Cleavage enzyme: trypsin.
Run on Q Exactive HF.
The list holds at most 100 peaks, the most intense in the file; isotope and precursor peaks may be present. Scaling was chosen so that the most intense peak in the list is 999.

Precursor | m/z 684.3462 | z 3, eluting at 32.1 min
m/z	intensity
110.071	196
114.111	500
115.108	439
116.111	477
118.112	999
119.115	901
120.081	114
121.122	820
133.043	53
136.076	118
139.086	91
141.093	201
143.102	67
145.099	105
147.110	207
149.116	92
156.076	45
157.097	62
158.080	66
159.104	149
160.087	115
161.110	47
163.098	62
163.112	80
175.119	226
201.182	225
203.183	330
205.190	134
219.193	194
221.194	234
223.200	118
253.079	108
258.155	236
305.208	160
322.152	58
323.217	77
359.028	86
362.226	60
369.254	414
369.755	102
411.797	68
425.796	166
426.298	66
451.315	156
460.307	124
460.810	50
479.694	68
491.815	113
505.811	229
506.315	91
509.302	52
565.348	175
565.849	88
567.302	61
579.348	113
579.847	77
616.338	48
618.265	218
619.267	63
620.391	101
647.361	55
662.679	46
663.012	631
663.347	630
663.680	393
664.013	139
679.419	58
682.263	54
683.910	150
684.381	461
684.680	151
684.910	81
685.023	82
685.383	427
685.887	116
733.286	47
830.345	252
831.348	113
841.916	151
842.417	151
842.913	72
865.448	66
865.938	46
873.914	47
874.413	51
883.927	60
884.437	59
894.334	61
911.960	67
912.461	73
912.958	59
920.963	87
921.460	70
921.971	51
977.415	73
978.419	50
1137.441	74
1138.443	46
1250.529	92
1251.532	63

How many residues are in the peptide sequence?
Peptide length = 11 residues.

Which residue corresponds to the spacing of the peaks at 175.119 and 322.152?
Peak-to-peak difference 147.033; matches methionine (M) with oxidation, residue mass 147.035.

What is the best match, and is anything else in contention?
[iTRAQ8plex]-K[iTRAQ8plex]LC[Carbamidomethyl]FPDC[Carbamidomethyl]AEM[Oxidation]R
Confidence: 0.99

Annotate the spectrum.
tag reporter at 118.112, tag reporter at 119.115, tag reporter at 121.122, precursor-64(3+) at 663.012, precursor-64(3+)+i at 663.347, tag reporter at 114.111, tag reporter at 116.111, tag reporter at 115.108, b1(2+) at 369.254, precursor-64(3+)+2i at 663.680, y7-64 at 830.345, y2-64 at 258.155, b3(2+) at 505.811, y1 at 175.119, y5-64 at 618.265, b2(2+) at 425.796, intact tag at 305.208, precursor-64(3+)+3i at 664.013, b4(2+) at 579.348, y7-64+i at 831.348, b1(2+)+i at 369.755, b3(2+)+i at 506.315, b4(2+)+i at 579.847, y9-64 at 1137.441, b9(2+) at 865.448, b2(2+)+i at 426.298, y5-64+i at 619.267, y7 at 894.334, y2 at 322.152, y5 at 682.263, imm. C(cam) at 133.043, y6-64 at 733.286, y9-64+i at 1138.443

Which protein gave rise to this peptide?
Obstructor F1 (A0A6S4IPH0), residues 22 to 32 (other genes whose proteins hold it: 1).

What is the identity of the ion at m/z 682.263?
m/z 682.263, ion y5, the last 5 residues (CAEMR), charge 1+.

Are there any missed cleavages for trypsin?
1, after K1.